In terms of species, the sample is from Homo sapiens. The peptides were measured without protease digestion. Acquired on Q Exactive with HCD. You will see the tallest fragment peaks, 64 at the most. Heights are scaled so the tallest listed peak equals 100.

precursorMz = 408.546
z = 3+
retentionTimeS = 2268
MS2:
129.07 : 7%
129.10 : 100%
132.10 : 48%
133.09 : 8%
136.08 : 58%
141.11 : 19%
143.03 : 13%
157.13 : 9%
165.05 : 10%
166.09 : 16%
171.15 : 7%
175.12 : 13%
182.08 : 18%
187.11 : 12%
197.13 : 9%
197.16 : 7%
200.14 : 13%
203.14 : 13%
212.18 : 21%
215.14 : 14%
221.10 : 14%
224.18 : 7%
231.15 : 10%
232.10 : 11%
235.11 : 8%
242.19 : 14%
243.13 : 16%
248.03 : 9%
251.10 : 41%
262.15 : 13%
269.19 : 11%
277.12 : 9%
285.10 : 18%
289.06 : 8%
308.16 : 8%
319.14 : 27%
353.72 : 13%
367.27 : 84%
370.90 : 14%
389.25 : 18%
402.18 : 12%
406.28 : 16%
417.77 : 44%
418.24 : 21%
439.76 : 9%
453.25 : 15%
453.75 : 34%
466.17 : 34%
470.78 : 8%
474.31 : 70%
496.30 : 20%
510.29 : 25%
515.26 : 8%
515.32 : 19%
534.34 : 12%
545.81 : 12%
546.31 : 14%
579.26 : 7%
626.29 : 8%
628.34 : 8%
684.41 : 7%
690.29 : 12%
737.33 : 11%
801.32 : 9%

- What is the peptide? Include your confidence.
  KLFQQIM[Oxidation]HY
How sure: near certain

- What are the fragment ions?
  136.08 is imm. Y, 182.08 is y1, 224.18 is b2-H2O, 242.19 is b2, 319.14 is y2, 389.25 is b3, 402.18 is y3-CH4SO, 453.25 is b7 2+, 466.17 is y3, 515.26 is y4-CH4SO, 579.26 is y4, 628.34 is b5-NH3, 690.29 is y5-NH3

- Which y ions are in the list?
  y1, y2, y3 and y4.